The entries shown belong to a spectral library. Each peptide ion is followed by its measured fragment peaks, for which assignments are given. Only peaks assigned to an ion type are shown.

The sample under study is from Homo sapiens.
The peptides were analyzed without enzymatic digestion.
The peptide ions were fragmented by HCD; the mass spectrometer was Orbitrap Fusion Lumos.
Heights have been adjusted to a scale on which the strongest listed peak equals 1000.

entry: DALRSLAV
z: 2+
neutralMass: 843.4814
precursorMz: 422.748
mz_values: [118.086, 159.076, 173.129, 187.071, 189.123, 201.123, 428.262, 456.257, 515.294, 525.277, 543.289, 545.341, 628.378, 638.362, 656.373, 658.425, 699.415, 709.399, 727.410]
intensity_values: [520, 355, 44, 131, 342, 38, 43, 131, 67, 68, 312, 198, 502, 81, 833, 536, 615, 50, 1000]
ann: ["y1", "a2", "int SL-CO", "b2", "y2", "int SL", "a4", "b4", "a5", "b5-H2O", "b5", "y5", "a6", "b6-H2O", "b6", "y6", "a7", "b7-H2O", "b7"]
Match probability: 99%

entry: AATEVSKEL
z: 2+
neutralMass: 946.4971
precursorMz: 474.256
mz_values: [115.087, 132.102, 143.082, 173.092, 203.103, 213.087, 216.134, 226.119, 231.098, 243.134, 244.129, 315.203, 327.166, 345.177, 355.161, 389.239, 394.213, 429.732, 444.246, 454.230, 465.251, 476.272, 575.340, 686.372, 704.383, 805.431, 816.412]
intensity_values: [413, 213, 415, 177, 415, 216, 507, 181, 545, 243, 189, 184, 132, 158, 201, 302, 156, 302, 296, 108, 211, 667, 1000, 175, 417, 436, 182]
ann: ["a2", "y1", "b2", "int AT", "int TE-CO", "int TE-H2O", "a3", "b3-H2O", "int TE", "y2-H2O", "b3", "int VSK", "int SKE-H2O", "int SKE", "b4-H2O", "y3", "y7-H2O++", "y8-H2O++", "int EVSK", "b5-H2O", "precursor-H2O++", "y4", "y5", "y6-H2O", "y6", "y7", "b8"]
Match probability: 99%

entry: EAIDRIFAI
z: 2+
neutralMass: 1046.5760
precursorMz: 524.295
mz_values: [120.081, 132.102, 173.092, 183.077, 201.087, 203.139, 219.113, 296.161, 567.288, 680.373, 698.385, 716.410, 734.420, 827.442, 845.452, 847.505, 898.479, 916.489]
intensity_values: [687, 646, 314, 158, 297, 550, 149, 235, 421, 829, 157, 145, 714, 985, 380, 756, 1000, 413]
ann: ["imm. F", "y1", "a2", "b2-H2O", "b2", "y2", "int FA", "b3-H2O", "b5-H2O", "b6-H2O", "b6", "y6-H2O", "y6", "b7-H2O", "b7", "y7", "b8-H2O", "b8"]
Match probability: 99%

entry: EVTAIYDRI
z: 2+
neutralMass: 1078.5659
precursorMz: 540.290
mz_values: [136.076, 145.097, 173.092, 201.123, 211.107, 229.118, 288.203, 312.155, 383.192, 403.230, 566.293, 679.378, 750.414, 851.462]
intensity_values: [183, 98, 110, 673, 103, 160, 135, 254, 193, 116, 1000, 680, 451, 931]
ann: ["imm. Y", "int TA-CO", "int TA", "a2", "b2-H2O", "b2", "y2", "b3-H2O", "b4-H2O", "y3", "y4", "y5", "y6", "y7"]
Match probability: 99%